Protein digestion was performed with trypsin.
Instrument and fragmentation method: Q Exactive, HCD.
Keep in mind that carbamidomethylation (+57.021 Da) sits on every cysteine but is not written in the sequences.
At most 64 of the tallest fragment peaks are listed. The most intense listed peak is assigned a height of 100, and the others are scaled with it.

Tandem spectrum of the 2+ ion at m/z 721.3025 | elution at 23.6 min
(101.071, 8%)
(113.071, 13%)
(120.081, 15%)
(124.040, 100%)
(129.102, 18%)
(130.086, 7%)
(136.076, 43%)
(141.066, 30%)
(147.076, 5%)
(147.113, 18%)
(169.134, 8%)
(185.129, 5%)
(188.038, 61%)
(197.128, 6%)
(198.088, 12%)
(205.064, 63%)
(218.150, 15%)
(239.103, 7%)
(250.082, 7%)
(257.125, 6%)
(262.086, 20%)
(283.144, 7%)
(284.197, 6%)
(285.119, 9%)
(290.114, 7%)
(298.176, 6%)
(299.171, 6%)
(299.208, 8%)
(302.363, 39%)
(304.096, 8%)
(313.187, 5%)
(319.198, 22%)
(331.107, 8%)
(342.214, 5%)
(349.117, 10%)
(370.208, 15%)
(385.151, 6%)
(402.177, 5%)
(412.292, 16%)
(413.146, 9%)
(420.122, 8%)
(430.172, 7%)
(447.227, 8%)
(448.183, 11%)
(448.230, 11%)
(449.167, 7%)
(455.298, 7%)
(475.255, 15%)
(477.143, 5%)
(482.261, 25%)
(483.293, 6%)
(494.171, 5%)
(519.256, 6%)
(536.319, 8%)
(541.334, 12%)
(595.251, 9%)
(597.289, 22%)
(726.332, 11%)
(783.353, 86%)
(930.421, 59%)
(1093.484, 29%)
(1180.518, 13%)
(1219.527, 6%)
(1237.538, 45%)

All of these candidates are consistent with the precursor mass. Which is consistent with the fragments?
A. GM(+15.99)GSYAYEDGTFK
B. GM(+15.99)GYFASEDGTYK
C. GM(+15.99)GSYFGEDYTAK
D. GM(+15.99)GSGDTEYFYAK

C, i.e. GM(+15.99)GSYFGEDYTAK. How many b and y ions does each candidate match? 8 for A, 5 for B, 14 for C and 8 for D.

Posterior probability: 99%
Peaks accounted for: immonium F = 120.081 | y1-H2O = 129.102 | y1-NH3 = 130.086 | immonium Y = 136.076 | b2-CH4SO = 141.066 | y1 = 147.113 | b3-CH4SO = 198.088 | b2 = 205.064 | y2 = 218.150 | b3 = 262.086 | b4-CH4SO = 285.119 | y3 = 319.198 | b4-H2O = 331.107 | b4 = 349.117 | b5-CH4SO = 448.183 | internal FGED = 449.167 | y4 = 482.261 | b5-H2O = 494.171 | b6-CH4SO = 595.251 | y5 = 597.289 | y6 = 726.332 | y7 = 783.353 | y8 = 930.421 | y9 = 1093.484 | y10 = 1180.518 | y11-H2O = 1219.527 | y11 = 1237.538